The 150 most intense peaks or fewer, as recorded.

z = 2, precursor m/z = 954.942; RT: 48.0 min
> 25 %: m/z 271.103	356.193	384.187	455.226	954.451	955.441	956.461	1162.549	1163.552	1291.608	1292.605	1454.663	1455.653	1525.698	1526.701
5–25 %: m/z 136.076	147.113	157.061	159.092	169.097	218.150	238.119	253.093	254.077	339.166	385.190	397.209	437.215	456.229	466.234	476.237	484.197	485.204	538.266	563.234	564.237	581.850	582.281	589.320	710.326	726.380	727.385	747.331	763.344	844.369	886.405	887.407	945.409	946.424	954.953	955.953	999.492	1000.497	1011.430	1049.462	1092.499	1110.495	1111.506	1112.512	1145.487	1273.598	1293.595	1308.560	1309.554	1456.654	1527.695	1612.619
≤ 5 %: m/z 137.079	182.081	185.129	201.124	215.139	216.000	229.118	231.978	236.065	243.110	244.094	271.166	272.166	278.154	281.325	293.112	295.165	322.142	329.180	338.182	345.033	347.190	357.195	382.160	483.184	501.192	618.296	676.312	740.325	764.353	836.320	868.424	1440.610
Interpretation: [Acetyl]-QNVAYEYLC[Carbamidomethyl]HLEEAK
Conf.: 99%
Modifications: acetylation on the N-terminus and carbamidomethylation on C9; Molecular formula: C84H125N21O28S; Calculated mass: 1907.8724 Da; Intensity explained: 54%; Protein: Ras GTPase-activating-like protein IQGAP1 (IQGAP1, P46940); Residues: 37-51; Protein's organism: Homo sapiens; Order taken from the database: Q1-V3
Matched peaks:
  147.113 y1
  218.150 y2
  347.190 y3
  476.237 y4
  589.320 y5
  726.380 y6
  886.405 y7
  999.492 y8
  1162.549 y9
  1291.608 y10
  1454.663 y11
  1525.698 y12
  763.344 y12++
  384.187 b3
  455.226 b4
  618.296 b5
  747.331 b6
  201.124 y2-NH3
  329.180 y3-H2O
  1273.598 y10-H2O
  437.215 b4-H2O
  356.193 a3
  946.424 prec-NH3++
  293.112 internal YE
  136.076 Y immonium
  137.079 Y immonium 13C
  357.195 a3 13C
  385.190 b3 13C
  456.229 b4 13C
  727.385 y6 13C
  887.407 y7 13C
  1000.497 y8 13C
  1163.552 y9 13C
  1292.605 y10 13C
  1526.701 y12 13C
  1527.695 y12 13C2

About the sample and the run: Taxonomy: Homo sapiens. Experimental condition: run type: fraction series; strain: Hep3B; material: cells; health: hepatocellular carcinoma; method: Q Exactive, data-dependent LC-MS/MS; fraction: fraction 5. Tandem mass spectra were obtained by HCD.